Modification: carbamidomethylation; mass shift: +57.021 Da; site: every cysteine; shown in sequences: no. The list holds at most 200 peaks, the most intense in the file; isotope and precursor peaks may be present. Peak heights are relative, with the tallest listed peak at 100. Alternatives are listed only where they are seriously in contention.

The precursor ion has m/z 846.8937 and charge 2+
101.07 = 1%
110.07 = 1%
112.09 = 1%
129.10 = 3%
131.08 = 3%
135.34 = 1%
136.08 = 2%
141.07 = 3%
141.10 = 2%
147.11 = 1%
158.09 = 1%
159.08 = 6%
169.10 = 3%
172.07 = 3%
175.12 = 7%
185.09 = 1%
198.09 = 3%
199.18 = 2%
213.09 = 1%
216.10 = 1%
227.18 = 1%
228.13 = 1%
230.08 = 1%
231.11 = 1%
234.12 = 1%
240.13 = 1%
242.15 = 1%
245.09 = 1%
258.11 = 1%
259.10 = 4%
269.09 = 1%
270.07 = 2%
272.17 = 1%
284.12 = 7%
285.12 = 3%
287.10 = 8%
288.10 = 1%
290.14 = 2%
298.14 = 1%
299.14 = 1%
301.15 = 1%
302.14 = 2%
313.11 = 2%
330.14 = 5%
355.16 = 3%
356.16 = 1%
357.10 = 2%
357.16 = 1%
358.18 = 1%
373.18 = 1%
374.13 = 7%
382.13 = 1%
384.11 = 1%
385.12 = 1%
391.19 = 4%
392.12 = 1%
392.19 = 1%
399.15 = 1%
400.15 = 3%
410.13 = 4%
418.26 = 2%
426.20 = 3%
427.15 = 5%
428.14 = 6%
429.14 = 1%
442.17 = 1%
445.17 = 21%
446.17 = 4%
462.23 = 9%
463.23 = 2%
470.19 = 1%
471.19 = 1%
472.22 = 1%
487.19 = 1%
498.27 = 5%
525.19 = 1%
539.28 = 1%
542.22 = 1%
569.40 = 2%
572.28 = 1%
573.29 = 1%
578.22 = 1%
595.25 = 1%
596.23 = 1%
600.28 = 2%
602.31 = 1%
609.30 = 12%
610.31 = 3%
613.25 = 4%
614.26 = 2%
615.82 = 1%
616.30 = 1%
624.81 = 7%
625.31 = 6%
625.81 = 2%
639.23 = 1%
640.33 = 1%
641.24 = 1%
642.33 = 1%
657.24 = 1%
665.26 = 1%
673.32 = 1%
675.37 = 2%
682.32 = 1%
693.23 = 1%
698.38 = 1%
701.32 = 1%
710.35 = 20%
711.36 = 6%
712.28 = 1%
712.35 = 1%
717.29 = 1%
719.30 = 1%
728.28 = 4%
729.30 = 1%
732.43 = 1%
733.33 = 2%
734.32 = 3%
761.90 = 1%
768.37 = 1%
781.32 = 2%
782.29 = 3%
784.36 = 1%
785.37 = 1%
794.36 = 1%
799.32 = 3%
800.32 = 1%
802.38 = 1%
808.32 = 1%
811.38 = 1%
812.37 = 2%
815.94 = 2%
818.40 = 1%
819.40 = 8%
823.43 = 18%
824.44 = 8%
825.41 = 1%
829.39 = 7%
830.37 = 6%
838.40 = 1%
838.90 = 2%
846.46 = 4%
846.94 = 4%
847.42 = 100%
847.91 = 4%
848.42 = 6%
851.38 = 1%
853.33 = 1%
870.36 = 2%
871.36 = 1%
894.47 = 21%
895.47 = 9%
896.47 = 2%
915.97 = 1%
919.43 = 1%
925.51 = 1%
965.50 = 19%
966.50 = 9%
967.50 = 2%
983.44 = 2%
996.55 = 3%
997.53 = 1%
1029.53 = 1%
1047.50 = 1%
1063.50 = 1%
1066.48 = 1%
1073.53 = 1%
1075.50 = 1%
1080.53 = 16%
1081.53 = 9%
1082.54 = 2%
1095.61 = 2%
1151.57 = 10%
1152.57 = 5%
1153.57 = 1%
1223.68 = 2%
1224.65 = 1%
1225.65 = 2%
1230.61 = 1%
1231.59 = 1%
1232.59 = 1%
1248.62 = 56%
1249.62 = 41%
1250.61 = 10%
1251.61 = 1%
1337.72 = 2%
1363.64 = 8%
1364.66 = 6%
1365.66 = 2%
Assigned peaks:
R-NH3 immonium 112.09
a2 131.08
b2-H2O 141.07
internal-PA-CO 141.10
y1-NH3 158.09
b2 159.08
internal-PA 169.10
internal-GN 172.07
y1 175.12
internal-DP-CO 185.09
b3-H2O 198.09
internal-DP 213.09
b3 216.10
internal-ND 230.08
internal-ADA 258.11
internal-SGN 259.10
internal-DPA 284.12
internal-GND 287.10
internal-GND iso1 288.10
y2 290.14
a4 302.14
b4-NH3 313.11
b4 330.14
internal-PADA 355.16
y3-H2O 373.18
internal-SGND 374.13
y3 391.19
internal-PADAA 426.20
b5-NH3 428.14
b5-NH3 iso1 429.14
b5 445.17
b5 iso1 446.17
y4 462.23
y4 iso1 463.23
b6-NH3 525.19
internal-PADAAL 539.28
b6 542.22
b7-H2O 595.25
b7-NH3 596.23
y5 609.30
y5 iso1 610.31
y12-NH3^2+ 616.30
y12^2+ 624.81
y12^2+ iso1 625.31
y12^2+ iso2 625.81
y13-H2O^2+ 673.32
y13^2+ 682.32
y6 710.35
b8 728.28
b9-H2O 781.32
b9-NH3 782.29
b9 799.32
b9 iso1 800.32
y16^2+ 811.38
y7 823.43
y7 iso1 824.44
b10-NH3 853.33
b10 870.36
b10 iso1 871.36
y8 894.47
y8 iso1 895.47
y8 iso2 896.47
y9 965.50
y9 iso1 966.50
b11 983.44
y10-NH3 1063.50
b12-H2O 1066.48
y10 1080.53
y10 iso1 1081.53
y10 iso2 1082.54
y11 1151.57
y11 iso1 1152.57
y11 iso2 1153.57
y12-H2O 1230.61
y12-NH3 1231.59
y12-NH3 iso1 1232.59
y12 1248.62
y12 iso1 1249.62
y12 iso2 1250.61
y12 iso3 1251.61
y13 1363.64
y13 iso1 1364.66
y13 iso2 1365.66
Peptide call: ASGNDPADAALTFATDR - 99%
Mods: none; Elemental formula: C70H109N21O28; Theoretical neutral mass: 1691.7751 Da; Explained intensity: 63%; Backbone bonds with an ion: 16 of 16; Order taken from the database: none

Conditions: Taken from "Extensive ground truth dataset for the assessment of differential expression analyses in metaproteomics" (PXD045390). Protease for the digest: trypsin. Note that the data were acquired on Orbitrap Exploris 480 with HCD fragmentation.